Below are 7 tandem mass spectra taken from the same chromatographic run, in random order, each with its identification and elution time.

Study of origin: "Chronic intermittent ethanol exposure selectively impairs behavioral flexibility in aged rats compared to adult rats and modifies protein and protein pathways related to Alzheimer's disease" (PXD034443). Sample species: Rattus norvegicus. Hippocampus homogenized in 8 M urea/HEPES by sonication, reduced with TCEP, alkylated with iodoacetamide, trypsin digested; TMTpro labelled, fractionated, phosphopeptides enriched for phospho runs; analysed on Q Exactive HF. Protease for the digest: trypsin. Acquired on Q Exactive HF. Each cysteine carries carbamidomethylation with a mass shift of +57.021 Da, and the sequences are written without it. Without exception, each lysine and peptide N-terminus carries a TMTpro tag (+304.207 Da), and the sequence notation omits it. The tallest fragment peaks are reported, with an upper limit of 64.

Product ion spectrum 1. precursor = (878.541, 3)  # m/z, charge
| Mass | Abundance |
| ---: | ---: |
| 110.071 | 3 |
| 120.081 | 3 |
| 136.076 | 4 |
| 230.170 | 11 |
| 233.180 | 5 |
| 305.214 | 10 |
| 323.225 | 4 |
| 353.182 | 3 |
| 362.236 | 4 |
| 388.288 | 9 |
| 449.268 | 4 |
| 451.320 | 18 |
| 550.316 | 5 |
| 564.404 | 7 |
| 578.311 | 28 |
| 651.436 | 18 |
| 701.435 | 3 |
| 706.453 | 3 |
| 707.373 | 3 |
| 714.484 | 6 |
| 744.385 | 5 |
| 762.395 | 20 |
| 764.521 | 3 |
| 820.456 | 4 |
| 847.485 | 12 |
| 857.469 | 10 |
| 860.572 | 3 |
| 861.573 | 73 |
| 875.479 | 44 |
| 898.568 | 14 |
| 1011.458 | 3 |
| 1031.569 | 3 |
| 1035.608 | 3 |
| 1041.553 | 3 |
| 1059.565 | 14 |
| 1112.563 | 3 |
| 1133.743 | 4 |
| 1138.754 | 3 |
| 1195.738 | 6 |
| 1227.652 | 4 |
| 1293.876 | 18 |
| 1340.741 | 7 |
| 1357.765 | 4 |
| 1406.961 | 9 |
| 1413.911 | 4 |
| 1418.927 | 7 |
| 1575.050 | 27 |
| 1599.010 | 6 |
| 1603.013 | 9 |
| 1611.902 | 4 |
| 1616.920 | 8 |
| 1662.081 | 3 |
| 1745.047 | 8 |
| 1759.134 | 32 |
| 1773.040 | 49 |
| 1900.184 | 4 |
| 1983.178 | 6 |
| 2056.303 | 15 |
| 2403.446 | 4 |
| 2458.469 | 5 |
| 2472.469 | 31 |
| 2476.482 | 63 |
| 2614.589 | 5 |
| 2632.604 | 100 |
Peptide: GSEPSLPSPALKPISLK 99%
Ion assignments:
  451.32 y1 +K
  564.40 y2 +L
  651.44 y3 +S
  764.52 y4 +I
  861.57 y5 +P
  1293.88 y6 +K
  1406.96 y7 +L
  1575.05 y9 +PA
  1662.08 y10 +S
  1759.13 y11 +P
  2056.30 y14 +PSL
  362.24 b1 +G
  449.27 b2 +S
  578.31 b3 +E
  762.40 b5 +PS
  875.48 b6 +L
  1059.57 b8 +PS
  1227.65 b10 +PA
  1340.74 b11 +L
  1773.04 b12 +K
  1983.18 b14 +PI
  1035.61 b15^2 +S
  744.39 b5-H2O
  857.47 b6-H2O
  1041.55 b8-H2O
  550.32 a3
  847.49 a6
  1031.57 a8
  1745.05 a12
  353.18 int(PSPA)
  714.48 int(PALK)
  898.57 int(PSPALK)
  305.21 intact tag
Eluted at 75.9 min

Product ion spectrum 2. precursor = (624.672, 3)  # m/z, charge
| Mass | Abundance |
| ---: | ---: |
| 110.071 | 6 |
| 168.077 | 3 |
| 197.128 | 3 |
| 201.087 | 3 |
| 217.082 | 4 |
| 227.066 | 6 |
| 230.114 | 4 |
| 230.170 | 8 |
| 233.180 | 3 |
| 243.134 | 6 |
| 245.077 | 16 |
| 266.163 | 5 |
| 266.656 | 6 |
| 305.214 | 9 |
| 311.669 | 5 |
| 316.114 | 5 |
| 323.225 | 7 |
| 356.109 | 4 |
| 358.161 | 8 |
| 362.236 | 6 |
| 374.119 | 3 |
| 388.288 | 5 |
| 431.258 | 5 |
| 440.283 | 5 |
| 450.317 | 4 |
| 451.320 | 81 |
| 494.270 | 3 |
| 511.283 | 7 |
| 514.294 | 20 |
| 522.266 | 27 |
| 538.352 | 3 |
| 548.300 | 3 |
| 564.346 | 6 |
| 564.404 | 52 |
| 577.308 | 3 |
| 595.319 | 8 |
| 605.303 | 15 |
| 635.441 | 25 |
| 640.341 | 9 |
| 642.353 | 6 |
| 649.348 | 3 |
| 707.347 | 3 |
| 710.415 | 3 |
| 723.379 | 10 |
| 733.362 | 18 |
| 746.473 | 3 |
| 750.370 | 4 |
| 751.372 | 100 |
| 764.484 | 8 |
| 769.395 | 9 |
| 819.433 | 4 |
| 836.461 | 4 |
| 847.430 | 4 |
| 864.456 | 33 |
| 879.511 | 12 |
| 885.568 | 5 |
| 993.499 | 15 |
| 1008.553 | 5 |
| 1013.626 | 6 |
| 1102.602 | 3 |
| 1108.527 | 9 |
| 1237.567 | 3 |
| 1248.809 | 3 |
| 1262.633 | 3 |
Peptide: GCTQLEDEALK 99%
Ion assignments:
  451.32 y1 +K
  564.40 y2 +L
  635.44 y3 +A
  764.48 y4 +E
  879.51 y5 +D
  1008.55 y6 +E
  362.24 b1 +G
  522.27 b2 +C
  751.37 b4 +TQ
  864.46 b5 +L
  993.50 b6 +E
  1108.53 b7 +D
  1237.57 b8 +E
  746.47 y4-H2O
  431.26 y5-H2O^2
  605.30 b3-H2O
  733.36 b4-H2O
  847.43 b5-NH3
  494.27 a2
  595.32 a3
  723.38 a4
  836.46 a5
  201.09 int(EA)
  217.08 int(ED-CO)
  227.07 int(ED-H2O)
  230.11 int(TQ)
  243.13 int(LE)
  245.08 int(ED)
  316.11 int(DEA)
  356.11 int(EDE-H2O)
  358.16 int(LED)
  374.12 int(EDE)
  305.21 intact tag
Eluted at 55.0 min

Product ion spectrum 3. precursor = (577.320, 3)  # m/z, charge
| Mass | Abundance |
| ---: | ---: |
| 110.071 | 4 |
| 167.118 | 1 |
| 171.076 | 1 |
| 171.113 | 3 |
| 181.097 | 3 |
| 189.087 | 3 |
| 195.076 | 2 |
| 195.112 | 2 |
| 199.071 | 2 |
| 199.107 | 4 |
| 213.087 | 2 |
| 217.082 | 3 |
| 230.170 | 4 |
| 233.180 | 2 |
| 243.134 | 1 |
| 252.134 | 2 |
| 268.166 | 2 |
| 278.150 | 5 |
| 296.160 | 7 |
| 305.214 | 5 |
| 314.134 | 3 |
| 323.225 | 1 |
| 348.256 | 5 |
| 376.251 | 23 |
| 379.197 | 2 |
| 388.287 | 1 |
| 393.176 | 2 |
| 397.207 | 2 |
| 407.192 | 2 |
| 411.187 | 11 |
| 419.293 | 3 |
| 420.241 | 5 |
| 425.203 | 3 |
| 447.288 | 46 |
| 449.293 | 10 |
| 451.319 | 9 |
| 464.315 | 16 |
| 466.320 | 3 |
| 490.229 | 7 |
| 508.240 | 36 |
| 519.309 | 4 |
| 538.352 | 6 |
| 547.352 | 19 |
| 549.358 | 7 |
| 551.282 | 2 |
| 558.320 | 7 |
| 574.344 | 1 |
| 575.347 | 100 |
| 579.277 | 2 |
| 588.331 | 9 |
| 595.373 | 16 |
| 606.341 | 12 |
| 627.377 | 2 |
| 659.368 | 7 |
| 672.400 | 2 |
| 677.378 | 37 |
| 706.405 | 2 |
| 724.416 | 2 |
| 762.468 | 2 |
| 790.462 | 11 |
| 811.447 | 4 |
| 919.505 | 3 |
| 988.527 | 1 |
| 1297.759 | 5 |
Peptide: DVSALESEGSK 99%
Ion assignments:
  451.32 y1 +K
  538.35 y2 +S
  595.37 y3 +G
  724.42 y4 +E
  811.45 y5 +S
  420.24 b1 +D
  519.31 b2 +V
  606.34 b3 +S
  677.38 b4 +A
  790.46 b5 +L
  919.51 b6 +E
  706.41 y4-H2O
  588.33 b3-H2O
  659.37 b4-H2O
  988.53 b7-H2O
  762.47 a5
  305.21 intact tag
Eluted at 51.1 min

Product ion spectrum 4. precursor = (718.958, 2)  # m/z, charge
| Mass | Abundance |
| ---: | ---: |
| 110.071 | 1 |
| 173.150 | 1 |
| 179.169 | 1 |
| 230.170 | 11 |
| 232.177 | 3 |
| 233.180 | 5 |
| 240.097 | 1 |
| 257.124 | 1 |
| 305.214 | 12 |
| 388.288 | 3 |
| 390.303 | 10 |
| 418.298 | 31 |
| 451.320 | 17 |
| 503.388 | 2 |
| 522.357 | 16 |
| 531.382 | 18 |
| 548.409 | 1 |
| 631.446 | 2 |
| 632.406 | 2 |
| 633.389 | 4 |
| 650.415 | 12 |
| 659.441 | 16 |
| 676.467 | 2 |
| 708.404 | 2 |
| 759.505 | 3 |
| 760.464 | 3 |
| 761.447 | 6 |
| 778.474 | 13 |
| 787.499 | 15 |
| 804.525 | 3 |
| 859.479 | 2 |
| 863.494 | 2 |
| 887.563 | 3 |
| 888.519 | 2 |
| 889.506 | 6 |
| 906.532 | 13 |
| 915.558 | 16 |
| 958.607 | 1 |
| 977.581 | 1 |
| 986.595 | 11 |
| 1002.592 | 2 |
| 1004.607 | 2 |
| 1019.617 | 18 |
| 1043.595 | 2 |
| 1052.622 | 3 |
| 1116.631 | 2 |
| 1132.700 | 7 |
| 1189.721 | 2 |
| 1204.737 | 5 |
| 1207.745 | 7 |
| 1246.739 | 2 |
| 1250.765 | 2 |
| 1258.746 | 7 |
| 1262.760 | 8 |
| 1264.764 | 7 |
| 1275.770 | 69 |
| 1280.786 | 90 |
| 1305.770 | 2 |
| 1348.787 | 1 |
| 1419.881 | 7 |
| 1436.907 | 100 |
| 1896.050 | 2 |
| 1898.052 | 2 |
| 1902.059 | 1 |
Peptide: LLQQQAK 99%
Ion assignments:
  451.32 y1 +K
  522.36 y2 +A
  650.42 y3 +Q
  778.47 y4 +Q
  906.53 y5 +Q
  1019.62 y6 +L
  418.30 b1 +L
  531.38 b2 +L
  659.44 b3 +Q
  787.50 b4 +Q
  915.56 b5 +Q
  986.60 b6 +A
  632.41 y3-H2O
  633.39 y3-NH3
  760.46 y4-H2O
  761.45 y4-NH3
  889.51 y5-NH3
  1002.59 y6-NH3
  390.30 a1
  503.39 a2
  631.45 a3
  759.51 a4
  887.56 a5
  958.61 a6
  1436.91 p
  305.21 intact tag
Eluted at 47.8 min

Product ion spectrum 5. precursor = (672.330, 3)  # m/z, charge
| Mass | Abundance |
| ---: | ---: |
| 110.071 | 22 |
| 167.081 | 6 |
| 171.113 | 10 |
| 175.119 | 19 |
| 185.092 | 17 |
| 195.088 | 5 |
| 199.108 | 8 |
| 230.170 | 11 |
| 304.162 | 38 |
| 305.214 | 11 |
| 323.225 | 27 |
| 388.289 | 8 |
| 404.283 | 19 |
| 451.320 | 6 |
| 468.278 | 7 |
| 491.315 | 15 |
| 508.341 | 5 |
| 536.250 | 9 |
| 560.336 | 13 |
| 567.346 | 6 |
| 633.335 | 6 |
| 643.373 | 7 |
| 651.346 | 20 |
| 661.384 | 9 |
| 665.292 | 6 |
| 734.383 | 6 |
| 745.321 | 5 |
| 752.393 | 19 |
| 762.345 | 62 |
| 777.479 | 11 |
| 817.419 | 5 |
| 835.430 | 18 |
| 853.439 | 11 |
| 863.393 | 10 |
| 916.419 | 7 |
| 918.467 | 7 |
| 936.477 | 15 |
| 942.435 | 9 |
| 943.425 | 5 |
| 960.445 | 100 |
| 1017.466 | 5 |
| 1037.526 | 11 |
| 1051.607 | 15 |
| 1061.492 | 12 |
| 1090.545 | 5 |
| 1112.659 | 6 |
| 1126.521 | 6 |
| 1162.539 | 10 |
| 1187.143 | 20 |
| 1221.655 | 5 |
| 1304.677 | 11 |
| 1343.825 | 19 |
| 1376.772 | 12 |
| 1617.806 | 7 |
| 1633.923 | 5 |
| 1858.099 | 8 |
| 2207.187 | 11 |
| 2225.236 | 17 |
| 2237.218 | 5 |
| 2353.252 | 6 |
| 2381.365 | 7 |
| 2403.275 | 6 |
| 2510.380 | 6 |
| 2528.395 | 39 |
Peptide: VSCTTTTPTPEEMTR 99%
Ion assignments:
  175.12 y1 +R
  536.25 y4 +EMT
  665.29 y5 +E
  762.35 y6 +P
  863.39 y7 +T
  960.45 y8 +P
  1061.49 y9 +T
  1162.54 y10 +T
  404.28 b1 +V
  491.32 b2 +S
  651.35 b3 +C
  752.39 b4 +T
  853.44 b5 +T
  745.32 y6-NH3
  942.44 y8-H2O
  943.43 y8-NH3
  633.34 b3-H2O
  734.38 b4-H2O
  835.43 b5-H2O
  936.48 b6-H2O
  1037.53 b7-H2O
  171.11 int(TP-CO)
  199.11 int(TP)
  305.21 intact tag
Eluted at 45.5 min

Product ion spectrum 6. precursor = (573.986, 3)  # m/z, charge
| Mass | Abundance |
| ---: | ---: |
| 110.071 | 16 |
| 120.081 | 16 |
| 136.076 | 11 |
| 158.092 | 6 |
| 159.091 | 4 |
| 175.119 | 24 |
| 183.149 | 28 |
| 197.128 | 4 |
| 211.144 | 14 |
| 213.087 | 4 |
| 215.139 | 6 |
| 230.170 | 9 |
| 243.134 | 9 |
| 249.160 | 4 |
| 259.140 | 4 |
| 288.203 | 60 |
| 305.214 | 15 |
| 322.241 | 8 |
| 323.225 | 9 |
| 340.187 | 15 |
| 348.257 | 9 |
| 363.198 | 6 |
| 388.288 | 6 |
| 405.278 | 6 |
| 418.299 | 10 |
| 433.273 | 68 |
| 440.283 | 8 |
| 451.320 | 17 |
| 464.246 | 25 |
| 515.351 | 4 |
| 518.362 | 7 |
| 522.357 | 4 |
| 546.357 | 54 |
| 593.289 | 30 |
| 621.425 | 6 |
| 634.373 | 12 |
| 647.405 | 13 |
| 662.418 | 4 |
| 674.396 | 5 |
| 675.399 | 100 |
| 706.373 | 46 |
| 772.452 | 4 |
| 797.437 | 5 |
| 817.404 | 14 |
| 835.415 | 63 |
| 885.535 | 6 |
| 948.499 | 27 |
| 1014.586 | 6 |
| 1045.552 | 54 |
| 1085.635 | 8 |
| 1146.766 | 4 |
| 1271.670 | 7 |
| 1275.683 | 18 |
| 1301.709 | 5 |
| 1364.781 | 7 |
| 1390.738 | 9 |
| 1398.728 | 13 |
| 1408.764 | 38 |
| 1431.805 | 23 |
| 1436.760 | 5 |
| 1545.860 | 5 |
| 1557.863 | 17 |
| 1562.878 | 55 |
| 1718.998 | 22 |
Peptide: QLEPLELETSTR 99%
Ion assignments:
  175.12 y1 +R
  363.20 y3 +ST
  464.25 y4 +T
  593.29 y5 +E
  706.37 y6 +L
  835.42 y7 +E
  948.50 y8 +L
  1045.55 y9 +P
  433.27 b1 +Q
  546.36 b2 +L
  675.40 b3 +E
  772.45 b4 +P
  885.54 b5 +L
  1014.59 b6 +E
  158.09 y1-NH3
  259.14 y2-NH3
  817.40 y7-H2O
  405.28 a1
  518.36 a2
  647.41 a3
  183.15 int(PL-CO)
  211.14 int(PL)
  215.14 int(LE-CO)
  243.13 int(LE)
  340.19 int(LEP)
  305.21 intact tag
Eluted at 67.0 min

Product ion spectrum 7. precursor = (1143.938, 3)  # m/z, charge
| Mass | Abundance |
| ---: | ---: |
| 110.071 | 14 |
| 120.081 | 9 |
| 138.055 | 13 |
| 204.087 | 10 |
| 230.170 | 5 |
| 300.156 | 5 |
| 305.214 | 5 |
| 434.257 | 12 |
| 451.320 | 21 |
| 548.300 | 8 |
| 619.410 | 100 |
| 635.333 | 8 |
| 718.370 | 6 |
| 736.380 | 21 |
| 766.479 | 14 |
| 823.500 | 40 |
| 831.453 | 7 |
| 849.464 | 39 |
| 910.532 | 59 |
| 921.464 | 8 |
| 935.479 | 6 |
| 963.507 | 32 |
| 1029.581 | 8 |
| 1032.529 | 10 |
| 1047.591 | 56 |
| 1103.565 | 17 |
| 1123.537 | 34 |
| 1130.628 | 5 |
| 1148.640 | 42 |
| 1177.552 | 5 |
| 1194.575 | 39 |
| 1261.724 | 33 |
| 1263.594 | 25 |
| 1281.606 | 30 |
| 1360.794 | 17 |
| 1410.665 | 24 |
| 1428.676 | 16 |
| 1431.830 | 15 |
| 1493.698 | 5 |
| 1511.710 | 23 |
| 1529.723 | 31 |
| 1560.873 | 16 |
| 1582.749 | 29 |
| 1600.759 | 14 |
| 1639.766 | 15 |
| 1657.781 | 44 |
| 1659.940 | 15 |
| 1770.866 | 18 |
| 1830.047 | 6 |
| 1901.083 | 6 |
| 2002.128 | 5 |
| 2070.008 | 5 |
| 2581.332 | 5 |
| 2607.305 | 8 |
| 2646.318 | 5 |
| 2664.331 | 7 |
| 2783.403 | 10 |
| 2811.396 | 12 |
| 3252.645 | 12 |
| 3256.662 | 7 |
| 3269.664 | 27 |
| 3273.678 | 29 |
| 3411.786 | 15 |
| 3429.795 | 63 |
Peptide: ENSTLNCASFTAGIVEAVLTHSGFPAK 99%
Ion assignments:
  451.32 y1 +K
  619.41 y3 +PA
  766.48 y4 +F
  823.50 y5 +G
  910.53 y6 +S
  1047.59 y7 +H
  1148.64 y8 +T
  1261.72 y9 +L
  1360.79 y10 +V
  1431.83 y11 +A
  1560.87 y12 +E
  1659.94 y13 +V
  1830.05 y15 +GI
  1901.08 y16 +A
  2002.13 y17 +T
  2581.33 y22
  434.26 b1 +E
  548.30 b2 +N
  635.33 b3 +S
  736.38 b4 +T
  849.46 b5 +L
  963.51 b6 +N
  1123.54 b7 +C
  1194.58 b8 +A
  1281.61 b9 +S
  1428.68 b10 +F
  1529.72 b11 +T
  1600.76 b12 +A
  1657.78 b13 +G
  1770.87 b14 +I
  2070.01 b17 +VEA
  2607.31 b22
  2664.33 b23 +G
  2811.40 b24 +F
  1029.58 y7-H2O
  1130.63 y8-H2O
  718.37 b4-H2O
  831.45 b5-H2O
  1177.55 b8-NH3
  1263.59 b9-H2O
  1410.67 b10-H2O
  1511.71 b11-H2O
  1582.75 b12-H2O
  1639.77 b13-H2O
  2646.32 b23-H2O
  2783.40 a24
  3429.80 p
  300.16 int(VEA)
  110.07 immonium H
  120.08 immonium F
  305.21 intact tag
Eluted at 101.7 min